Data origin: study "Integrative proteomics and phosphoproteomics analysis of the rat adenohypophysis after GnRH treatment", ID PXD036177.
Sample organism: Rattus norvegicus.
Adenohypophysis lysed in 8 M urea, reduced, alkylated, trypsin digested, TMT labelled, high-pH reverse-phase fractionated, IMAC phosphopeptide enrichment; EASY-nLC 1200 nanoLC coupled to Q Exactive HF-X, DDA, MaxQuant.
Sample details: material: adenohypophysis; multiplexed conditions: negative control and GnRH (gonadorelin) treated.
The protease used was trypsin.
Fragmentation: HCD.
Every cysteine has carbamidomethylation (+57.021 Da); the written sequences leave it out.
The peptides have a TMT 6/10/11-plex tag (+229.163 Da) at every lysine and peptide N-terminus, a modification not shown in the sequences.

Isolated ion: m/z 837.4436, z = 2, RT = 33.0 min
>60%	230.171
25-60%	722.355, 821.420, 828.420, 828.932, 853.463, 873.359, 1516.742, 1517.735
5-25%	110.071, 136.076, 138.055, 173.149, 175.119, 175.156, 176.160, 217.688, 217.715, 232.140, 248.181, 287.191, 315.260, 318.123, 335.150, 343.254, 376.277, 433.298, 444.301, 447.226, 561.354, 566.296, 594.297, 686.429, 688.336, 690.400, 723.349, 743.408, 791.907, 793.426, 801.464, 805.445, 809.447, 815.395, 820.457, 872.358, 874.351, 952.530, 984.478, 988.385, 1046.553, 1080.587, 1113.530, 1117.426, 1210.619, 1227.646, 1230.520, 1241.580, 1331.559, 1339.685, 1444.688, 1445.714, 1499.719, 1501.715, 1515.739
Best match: GCFQVYEQGK, near certain, 99%
Modifications: only the fixed ones
Molecular formula: C69[13C]8H118N16[15N]2O21S
Theoretical neutral mass: 1672.8649 Da
Error: +4.6 ppm
Explained intensity: 45%
Backbone bonds with an ion: 9 of 9
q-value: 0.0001
From protein: Activin receptor type-1 (Acvr1, P80201)
Residues: 69-78
Observed mass: 1672.873 Da
Order taken from the database: none
Assigned peaks: 136.076 [imm. Y] | 230.171 [whole tag] | 287.191 [b(1)] | 376.277 [y(1)] | 433.298 [y(2)] | 447.226 [b(2)] | 561.354 [y(3)] | 566.296 [a(3)] | 594.297 [b(3)] | 690.400 [y(4)] | 722.355 [b(4)] | 793.426 [a(5)] | 821.420 [b(5)] | 828.420 [precursor-H2O^2+] | 828.932 [precursor-NH3^2+] | 853.463 [y(5)] | 952.530 [y(6)] | 984.478 [b(6)] | 1080.587 [y(7)] | 1113.530 [b(7)] | 1210.619 [y(8)-NH3] | 1227.646 [y(8)] | 1241.580 [b(8)]